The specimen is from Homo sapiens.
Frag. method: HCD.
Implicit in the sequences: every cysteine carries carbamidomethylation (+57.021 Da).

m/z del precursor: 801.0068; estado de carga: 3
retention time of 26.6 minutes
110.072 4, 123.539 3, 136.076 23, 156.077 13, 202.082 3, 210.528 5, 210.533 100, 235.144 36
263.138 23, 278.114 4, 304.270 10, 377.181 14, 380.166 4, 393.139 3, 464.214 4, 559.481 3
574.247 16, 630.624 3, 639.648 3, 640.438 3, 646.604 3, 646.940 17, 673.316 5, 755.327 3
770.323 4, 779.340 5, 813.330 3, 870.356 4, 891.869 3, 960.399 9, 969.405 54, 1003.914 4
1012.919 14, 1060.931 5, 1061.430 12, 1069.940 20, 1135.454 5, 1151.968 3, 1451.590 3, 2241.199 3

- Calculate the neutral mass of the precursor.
  With 1.00728 as the proton mass, (m/z − 1.00728) × 3 = 2399.999 Da.

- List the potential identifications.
  VYNSPTNSSSTQDSMEVGHSHH
Assignment confidence: very strong

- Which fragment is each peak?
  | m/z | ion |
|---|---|
| 156.08 | y1 |
| 380.17 | y3 |
| 574.25 | y5 |
| 673.32 | y6 |
| 1135.45 | y10 |
| 1451.59 | y13 |
| 813.33 | y15++ |
| 870.36 | y16++ |
| 969.41 | y18++ |
| 1012.92 | y19++ |
| 1069.94 | y20++ |
| 263.14 | b2 |
| 377.18 | b3 |
| 464.21 | b4 |
| 960.40 | y18-H2O++ |
| 1003.91 | y19-H2O++ |
| 1060.93 | y20-H2O++ |
| 1061.43 | y20-NH3++ |
| 235.14 | a2 |
| 202.08 | internal NS |
| 278.11 | internal YN |
| 110.07 | H immonium |
| 136.08 | Y immonium |

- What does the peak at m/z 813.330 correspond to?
  The peak at m/z 813.330 is assigned to y15++, which represents the last 15 residues (SSSTQDSMEVGHSHH), charge 2+.

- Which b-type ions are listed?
  b2, b3 and b4.

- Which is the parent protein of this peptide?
  Dual specificity tyrosine-phosphorylation-regulated kinase 1A (DYRK1A, Q13627), residues 632 to 653.

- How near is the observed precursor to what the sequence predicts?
  The deviation from the calculated m/z of 801.0085 is -2.1 ppm.